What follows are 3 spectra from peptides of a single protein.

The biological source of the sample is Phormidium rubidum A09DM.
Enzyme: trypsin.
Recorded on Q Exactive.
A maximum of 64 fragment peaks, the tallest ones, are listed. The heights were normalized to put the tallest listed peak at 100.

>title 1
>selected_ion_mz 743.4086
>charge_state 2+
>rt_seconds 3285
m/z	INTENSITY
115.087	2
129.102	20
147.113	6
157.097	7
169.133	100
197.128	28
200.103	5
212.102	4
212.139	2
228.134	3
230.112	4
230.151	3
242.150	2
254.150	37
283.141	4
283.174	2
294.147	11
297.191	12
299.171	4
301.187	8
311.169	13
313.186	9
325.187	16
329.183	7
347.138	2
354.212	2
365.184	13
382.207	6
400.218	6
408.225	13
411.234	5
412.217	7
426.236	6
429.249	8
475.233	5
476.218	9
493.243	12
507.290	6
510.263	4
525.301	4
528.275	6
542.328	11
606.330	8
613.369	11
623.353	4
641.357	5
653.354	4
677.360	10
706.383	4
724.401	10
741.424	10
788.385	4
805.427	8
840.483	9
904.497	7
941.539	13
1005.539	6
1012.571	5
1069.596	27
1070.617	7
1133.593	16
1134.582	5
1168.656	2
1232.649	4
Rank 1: GVPVGATVQAIQAM[+15.9949]K
Probability correct: 0.99
Fragment ions:
b3 254.15
y11-CH4SO 1069.60
a2 129.10
y11 1133.59
internal-PVGA 325.19
internal-TVQ-H2O 311.17
y9-CH4SO 941.54
y3 365.18
y4 493.24
y2 294.15
y6-CH4SO 613.37
y5-CH4SO 542.33
y6 677.36
y7-CH4SO 741.42
y4-NH3 476.22
internal-QAI 313.19
y5 606.33
y7 805.43
y3-CH4SO 301.19
b2 157.10
y8 904.50
internal-TVQ 329.18
y9 1005.54
internal-PVGAT 426.24
y1 147.11
internal-ATVQ 400.22
y10-CH4SO 1012.57
y4-H2O 475.23
internal-PVGATV 525.30
internal-GAT-H2O 212.10
internal-VQA 299.17
y14-NH3++ 706.38
internal-GAT 230.11
y12 1232.65
y2-CH4SO 230.15
internal-VGA 228.13
internal-QAM[+15.9949] 347.14

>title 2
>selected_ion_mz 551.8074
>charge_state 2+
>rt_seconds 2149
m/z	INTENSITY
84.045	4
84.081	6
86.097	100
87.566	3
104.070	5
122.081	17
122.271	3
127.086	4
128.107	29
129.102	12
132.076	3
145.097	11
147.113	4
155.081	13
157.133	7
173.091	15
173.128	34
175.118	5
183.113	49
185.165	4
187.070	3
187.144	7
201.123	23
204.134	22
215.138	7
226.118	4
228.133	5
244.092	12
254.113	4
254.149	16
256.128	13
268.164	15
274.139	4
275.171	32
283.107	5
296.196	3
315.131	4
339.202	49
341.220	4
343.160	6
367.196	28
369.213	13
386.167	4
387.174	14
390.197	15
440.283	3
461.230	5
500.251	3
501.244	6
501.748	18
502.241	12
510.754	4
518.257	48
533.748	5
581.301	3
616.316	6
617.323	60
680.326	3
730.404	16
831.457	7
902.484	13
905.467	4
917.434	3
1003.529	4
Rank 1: VTATLVGADAGK
Probability correct: 0.99
Fragment ions:
L/I immonium 86.10
y7 617.32
b2-H2O 183.11
y6 518.26
a2 173.13
y3 275.17
b2 201.12
y2 204.13
y8 730.40
b3-H2O 254.15
y4 390.20
internal-TA 173.09
internal-TAT-H2O 256.13
internal-TA-H2O 155.08
y10 902.48
internal-GAD 244.09
y1-H2O 129.10
internal-TA-CO 145.10
internal-TL 215.14
y9 831.46
internal-TL-CO 187.14
internal-VGAD 343.16
K-NH3 immonium 84.08
y5 461.23
internal-VGA 228.13
internal-TAT 274.14
internal-GADA 315.13
y1 147.11
y11 1003.53
internal-LVGA 341.22
y6-H2O 500.25
internal-AD 187.07

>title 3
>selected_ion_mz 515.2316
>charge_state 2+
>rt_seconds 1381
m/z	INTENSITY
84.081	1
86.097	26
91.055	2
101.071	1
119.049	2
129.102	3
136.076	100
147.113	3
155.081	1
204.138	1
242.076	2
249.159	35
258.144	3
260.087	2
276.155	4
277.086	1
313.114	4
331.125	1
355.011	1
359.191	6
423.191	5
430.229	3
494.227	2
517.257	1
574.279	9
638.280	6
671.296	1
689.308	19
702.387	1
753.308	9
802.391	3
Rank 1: YLDGSAM[+15.9949]EK
Probability correct: 0.99
Fragment ions:
Y immonium 136.08
a2 249.16
L/I immonium 86.10
y7-CH4SO 689.31
y7 753.31
y6-CH4SO 574.28
y3-CH4SO 359.19
y6 638.28
y3 423.19
y2 276.16
y2-H2O 258.14
y1 147.11
y8-CH4SO 802.39
y4-CH4SO 430.23
y1-H2O 129.10
internal-DGS 260.09
y4 494.23
internal-DGS-H2O 242.08
y5-CH4SO 517.26
internal-DGSA 331.13
K-NH3 immonium 84.08
internal-M[+15.9949]E 277.09

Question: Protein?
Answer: Allophycocyanin (apcB, A0A078K4M9).

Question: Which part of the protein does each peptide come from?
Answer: YLDGSAMEK (18-26), GVPVGATVQAIQAMK (120-134), VTATLVGADAGK (136-147).

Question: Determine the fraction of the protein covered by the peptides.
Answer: Together they cover 36 out of 155 residues (23%).